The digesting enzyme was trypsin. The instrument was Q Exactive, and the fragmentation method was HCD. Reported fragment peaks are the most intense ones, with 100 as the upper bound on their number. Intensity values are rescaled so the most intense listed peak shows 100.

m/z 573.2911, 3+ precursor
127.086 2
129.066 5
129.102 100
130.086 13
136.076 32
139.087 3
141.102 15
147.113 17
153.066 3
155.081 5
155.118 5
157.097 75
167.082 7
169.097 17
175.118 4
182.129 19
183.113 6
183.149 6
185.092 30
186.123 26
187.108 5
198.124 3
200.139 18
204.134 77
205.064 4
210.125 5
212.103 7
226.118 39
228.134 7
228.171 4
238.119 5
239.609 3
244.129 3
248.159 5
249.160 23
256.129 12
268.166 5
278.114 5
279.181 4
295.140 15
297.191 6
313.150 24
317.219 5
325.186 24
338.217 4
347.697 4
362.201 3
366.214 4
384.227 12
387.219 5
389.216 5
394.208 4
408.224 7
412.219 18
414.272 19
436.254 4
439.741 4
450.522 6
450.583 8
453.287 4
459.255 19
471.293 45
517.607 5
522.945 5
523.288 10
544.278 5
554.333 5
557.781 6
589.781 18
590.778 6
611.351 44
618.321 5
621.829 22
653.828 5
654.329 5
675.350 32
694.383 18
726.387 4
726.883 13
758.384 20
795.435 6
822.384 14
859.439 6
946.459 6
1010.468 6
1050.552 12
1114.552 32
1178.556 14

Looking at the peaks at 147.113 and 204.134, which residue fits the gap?
Observed difference: 57.021. Matching residue: glycine (G). Residue mass: 57.021.

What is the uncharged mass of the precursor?
The value is 1716.851 Da, the product of (m/z − 1.00728) and 3.

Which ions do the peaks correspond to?
147.113 (y1); 204.134 (y2); 317.219 (y3); 414.272 (y4); 471.293 (y5); 675.350 (y7); 822.384 (y8); 1010.468 (y10); 1178.556 (y12); 589.781 (y12(2+)); 653.828 (y13(2+)); 544.278 (y16(3+)); 185.092 (b2); 313.150 (b3); 412.219 (b4); 795.435 (b8); 129.102 (y1-H2O); 130.086 (y1-NH3); 186.123 (y2-H2O); 187.108 (y2-NH3); 554.333 (y6-CH4SO); 611.351 (y7-CH4SO); 1114.552 (y12-CH4SO); 557.781 (y12-CH4SO(2+)); 621.829 (y13-CH4SO(2+)); 758.384 (y15-H2O(2+)); 167.082 (b2-H2O); 295.140 (b3-H2O); 394.208 (b4-H2O); 523.288 (b5-NH3); 389.216 (b8-H2O(2+)); 439.741 (b9-H2O(2+)); 157.097 (a2); 384.227 (a4); 859.439 (p(2+)); 127.086 (int GP-CO); 141.102 (int PA-CO); 155.081 (int GP); 169.097 (int PA); 198.124 (int PQ-CO); 200.139 (int QV-CO); 205.064 (int M[+15.9949]G); 226.118 (int PQ); 228.134 (int QV); 228.171 (int VK); 238.119 (int PAS-H2O); 256.129 (int PAS); 268.166 (int GPL); 297.191 (int KPA); 325.186 (int PQV); 654.329 (y13(2+) iso1)

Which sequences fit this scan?
SPQVKPASTM[+15.9949]GM[+15.9949]GPLGK
P(correct): 99%